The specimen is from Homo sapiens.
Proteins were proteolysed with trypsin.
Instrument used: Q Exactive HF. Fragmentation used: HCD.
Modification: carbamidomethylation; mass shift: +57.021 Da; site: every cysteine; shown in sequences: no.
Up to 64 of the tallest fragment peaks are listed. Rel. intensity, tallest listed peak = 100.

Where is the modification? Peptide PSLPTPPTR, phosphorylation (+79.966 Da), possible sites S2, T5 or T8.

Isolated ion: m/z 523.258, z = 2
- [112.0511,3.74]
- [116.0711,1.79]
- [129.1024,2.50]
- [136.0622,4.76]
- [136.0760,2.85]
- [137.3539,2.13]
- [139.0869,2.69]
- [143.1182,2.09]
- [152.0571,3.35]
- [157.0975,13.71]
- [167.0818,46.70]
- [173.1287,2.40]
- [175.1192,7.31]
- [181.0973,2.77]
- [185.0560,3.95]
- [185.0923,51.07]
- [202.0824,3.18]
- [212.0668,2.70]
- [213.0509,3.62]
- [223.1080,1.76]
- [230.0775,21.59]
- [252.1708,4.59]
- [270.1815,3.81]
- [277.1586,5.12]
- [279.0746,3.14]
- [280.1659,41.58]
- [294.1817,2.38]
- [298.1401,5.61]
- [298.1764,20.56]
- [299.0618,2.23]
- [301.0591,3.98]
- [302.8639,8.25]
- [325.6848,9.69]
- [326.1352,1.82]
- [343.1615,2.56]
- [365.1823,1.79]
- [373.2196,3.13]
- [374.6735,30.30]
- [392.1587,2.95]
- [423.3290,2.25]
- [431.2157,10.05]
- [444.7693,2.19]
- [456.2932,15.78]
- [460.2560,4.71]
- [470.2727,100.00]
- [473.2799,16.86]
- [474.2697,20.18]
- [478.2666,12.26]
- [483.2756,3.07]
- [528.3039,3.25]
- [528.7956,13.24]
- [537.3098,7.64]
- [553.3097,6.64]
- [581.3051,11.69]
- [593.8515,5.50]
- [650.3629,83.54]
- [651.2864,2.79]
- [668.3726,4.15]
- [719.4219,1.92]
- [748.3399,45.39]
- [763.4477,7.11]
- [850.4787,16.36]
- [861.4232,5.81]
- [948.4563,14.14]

The signal assigned to b2 at 185.0923, y6++ at 374.6735 and y6 at 748.3399 is compatible with T5 and not with S2. With the modification on T5 there is a fit to y3 at 373.2196 and y4 at 470.2727; with it on T8 there is not. Localized to T5: PSLPT(ph)PPTR.

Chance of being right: 99%
Peaks accounted for: y4 470.2727, y6-H3PO4 650.3629, b2 185.0923, b2-H2O 167.0818, y6 748.3399, b3-H2O 280.1659, y6++ 374.6735, b3 298.1764, parent-H3PO4++ 474.2697, y8-H3PO4 850.4787, y8 948.4563, a2 157.0975, b5-H3PO4 478.2666, y7++ 431.2157, y6-H3PO4++ 325.6848, y1 175.1192, y7-H3PO4 763.4477, y5-H3PO4 553.3097, y7 861.4232, y5-H3PO4++ 277.1586, a3 270.1815, int(PT(ph)) 279.0746, y3 373.2196, int(LPT(ph)) 392.1587, y5 651.2864